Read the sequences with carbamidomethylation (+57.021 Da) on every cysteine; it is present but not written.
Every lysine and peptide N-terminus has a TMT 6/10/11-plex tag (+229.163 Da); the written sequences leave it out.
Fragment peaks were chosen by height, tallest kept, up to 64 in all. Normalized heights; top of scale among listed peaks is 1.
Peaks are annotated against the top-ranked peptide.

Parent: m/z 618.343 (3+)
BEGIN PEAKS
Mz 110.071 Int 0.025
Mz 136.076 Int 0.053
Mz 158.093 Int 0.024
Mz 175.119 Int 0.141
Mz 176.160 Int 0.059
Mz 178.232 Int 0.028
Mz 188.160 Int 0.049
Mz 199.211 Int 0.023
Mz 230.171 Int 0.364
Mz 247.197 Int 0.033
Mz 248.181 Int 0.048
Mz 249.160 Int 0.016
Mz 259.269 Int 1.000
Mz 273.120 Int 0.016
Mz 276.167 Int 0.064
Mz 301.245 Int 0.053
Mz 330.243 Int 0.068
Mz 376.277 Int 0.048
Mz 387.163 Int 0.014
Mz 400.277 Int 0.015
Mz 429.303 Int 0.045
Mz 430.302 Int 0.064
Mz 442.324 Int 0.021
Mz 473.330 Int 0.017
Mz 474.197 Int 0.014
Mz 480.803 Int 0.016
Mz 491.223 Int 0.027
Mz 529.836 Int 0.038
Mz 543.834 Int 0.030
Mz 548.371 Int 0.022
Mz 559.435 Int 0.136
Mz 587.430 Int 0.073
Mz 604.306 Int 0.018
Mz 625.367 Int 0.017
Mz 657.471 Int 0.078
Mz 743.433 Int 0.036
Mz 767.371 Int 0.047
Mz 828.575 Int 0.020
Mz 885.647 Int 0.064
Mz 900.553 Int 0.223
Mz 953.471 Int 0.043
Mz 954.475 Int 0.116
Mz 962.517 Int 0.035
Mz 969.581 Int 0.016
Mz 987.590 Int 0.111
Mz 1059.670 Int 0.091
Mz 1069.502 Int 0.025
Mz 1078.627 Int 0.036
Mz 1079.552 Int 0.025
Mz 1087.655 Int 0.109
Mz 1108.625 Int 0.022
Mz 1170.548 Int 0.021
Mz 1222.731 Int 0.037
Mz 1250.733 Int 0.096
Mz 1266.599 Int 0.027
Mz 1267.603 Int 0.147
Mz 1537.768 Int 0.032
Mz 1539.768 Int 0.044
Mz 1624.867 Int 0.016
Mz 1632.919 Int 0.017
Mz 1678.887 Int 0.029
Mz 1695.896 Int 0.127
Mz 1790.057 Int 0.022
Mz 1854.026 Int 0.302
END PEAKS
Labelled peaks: y1+ 175.119; y4+ 491.223; y5+ 604.306; y6+ 767.371; y8+ 953.471; y11+ 1266.599; b1+ 587.430; b4+ 900.553; b5+ 987.590; b6++ 543.834; b7++ 625.367; y1-NH3+ 158.093; y2-NH3+ 273.120; y3-NH3+ 387.163; y4-NH3+ 474.197; b5-H2O+ 969.581; a1+ 559.435; Y immonium 136.076; whole tag 230.171
Best candidate: KPTDSVYISNDR (0.99)
Mods: only the fixed ones | Elemental formula: C75[13C]8H135N19[15N]2O26 | Share of listed intensity explained: 30% | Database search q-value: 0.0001 | From protein: 5-deoxy-glucuronate isomerase (iolB, P42413) | Residues: 86-97 | Organism: Bacillus subtilis | Observed mass: 1852.007 Da | Stretches of unproven order: P2-D4, S9-D11

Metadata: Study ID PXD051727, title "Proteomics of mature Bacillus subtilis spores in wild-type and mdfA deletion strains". Sample organism: Bacillus subtilis PY79. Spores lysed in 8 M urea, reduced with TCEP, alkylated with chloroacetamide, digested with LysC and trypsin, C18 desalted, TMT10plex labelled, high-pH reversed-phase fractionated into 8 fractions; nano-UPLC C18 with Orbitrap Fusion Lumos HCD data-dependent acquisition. Experimental condition: strain: PY79; material: mature spores; extract: high pH reversed-phase peptide fraction; fraction: 4. Cleavage enzyme: trypsin.